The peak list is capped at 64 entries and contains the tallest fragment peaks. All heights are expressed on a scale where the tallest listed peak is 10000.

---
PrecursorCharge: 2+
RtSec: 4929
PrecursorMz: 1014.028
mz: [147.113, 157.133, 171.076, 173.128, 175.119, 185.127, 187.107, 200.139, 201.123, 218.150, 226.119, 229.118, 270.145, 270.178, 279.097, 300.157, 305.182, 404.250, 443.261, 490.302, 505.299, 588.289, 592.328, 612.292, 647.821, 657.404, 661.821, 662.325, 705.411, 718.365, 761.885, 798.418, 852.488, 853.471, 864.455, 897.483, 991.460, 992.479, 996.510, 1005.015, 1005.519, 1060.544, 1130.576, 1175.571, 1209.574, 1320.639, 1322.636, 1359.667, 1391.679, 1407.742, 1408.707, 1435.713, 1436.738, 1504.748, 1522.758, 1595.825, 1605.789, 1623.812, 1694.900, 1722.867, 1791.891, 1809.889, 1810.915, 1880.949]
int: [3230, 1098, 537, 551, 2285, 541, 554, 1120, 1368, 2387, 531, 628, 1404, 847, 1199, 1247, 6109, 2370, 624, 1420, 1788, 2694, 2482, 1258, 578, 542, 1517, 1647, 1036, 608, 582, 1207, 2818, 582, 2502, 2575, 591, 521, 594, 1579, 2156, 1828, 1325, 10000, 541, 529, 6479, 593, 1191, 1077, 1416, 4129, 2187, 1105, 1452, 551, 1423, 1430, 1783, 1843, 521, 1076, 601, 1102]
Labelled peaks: 147.113 y1, 157.133 a2, 185.127 b2, 187.107 internal VS, 200.139 y2-H2O, 201.123 y2-NH3, 218.150 y2, 229.118 internal ID, 279.097 internal YD, 300.157 b3, 305.182 y3, 404.250 y4, 505.299 y5, 588.289 b10++, 592.328 y6, 661.821 b11++, 662.325 b11++ iso1, 705.411 y7, 718.365 b12++, 761.885 b13++, 798.418 b7, 852.488 y8, 864.455 y15++, 897.483 b8, 1005.015 p-H2O++, 1005.519 p-NH3++, 1060.544 b9, 1130.576 y10, 1175.571 b10, 1322.636 b11, 1435.713 b12, 1504.748 b13-H2O, 1522.758 b13, 1605.789 b14-H2O, 1623.812 b14, 1722.867 b15, 1791.891 b16-H2O, 1809.889 b16, 1880.949 b17
Proposed peptide: AIDVNREVYDFLSTVSAK
Probability correct: 99%
Chemical formula: C90H143N23O30
Matched intensity: 78%
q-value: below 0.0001
Stretches of unproven order: A1-I2, V4-E7

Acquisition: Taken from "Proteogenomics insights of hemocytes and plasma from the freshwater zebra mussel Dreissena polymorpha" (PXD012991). The sample was sourced from Dreissena polymorpha. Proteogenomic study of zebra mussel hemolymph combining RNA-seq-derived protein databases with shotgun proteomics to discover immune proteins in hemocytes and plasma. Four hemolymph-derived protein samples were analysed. Protease: trypsin. The instrument was Q Exactive.